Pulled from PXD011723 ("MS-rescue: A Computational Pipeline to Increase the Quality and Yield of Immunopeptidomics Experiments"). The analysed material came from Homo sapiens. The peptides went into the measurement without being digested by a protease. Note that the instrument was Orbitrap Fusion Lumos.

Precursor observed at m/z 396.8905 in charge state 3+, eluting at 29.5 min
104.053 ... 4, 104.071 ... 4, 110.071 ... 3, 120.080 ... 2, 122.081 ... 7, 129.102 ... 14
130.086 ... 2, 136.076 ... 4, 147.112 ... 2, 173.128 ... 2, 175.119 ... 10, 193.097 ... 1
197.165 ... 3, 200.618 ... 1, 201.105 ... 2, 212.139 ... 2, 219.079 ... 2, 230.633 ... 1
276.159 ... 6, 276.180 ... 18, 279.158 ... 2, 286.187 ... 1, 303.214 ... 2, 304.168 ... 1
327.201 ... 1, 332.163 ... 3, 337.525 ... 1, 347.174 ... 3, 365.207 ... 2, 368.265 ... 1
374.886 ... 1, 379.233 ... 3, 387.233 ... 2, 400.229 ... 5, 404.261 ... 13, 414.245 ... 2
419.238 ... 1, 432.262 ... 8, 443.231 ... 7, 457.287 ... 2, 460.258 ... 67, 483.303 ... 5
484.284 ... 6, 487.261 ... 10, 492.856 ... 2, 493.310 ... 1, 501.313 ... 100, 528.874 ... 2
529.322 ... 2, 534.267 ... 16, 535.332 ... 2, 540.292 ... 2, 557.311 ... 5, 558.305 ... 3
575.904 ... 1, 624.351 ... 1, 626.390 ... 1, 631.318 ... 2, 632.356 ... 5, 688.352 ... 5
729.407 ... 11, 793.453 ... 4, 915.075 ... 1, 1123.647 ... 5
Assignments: y1 175.119; y2 303.214; y3 404.261; y4 501.313; y5 632.356; y6 729.407; y6(2+) 365.207; b3 347.174; b4 460.258; b4(2+) 230.633; b5 557.311; b5(2+) 279.158; b6 688.352; y2-NH3 286.187; y3-NH3 387.233; y4-H2O 483.303; y4-NH3 484.284; b2-CH4SO 212.139; b4-NH3 443.231; b5-CH4SO 493.310; b6-CH4SO 624.351; a4 432.262; int(M[Oxidation]A) 219.079; int(PTK) 327.201; int(M[Oxidation]AL) 332.163; imm. M 104.053
Ranking:
1. KM[Oxidation]ALPMPTKR	confident, 99%
Calculated mass: 1187.6519 Da
Explained intensity: 66%
Bonds covered: 7 of 9
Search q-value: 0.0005
Protein: Disco-interacting protein 2 homolog B (DIP2B, Q9P265)
Position in protein: 118-127
Organism: Homo sapiens
Order not fixed by the main ion series: K1-A3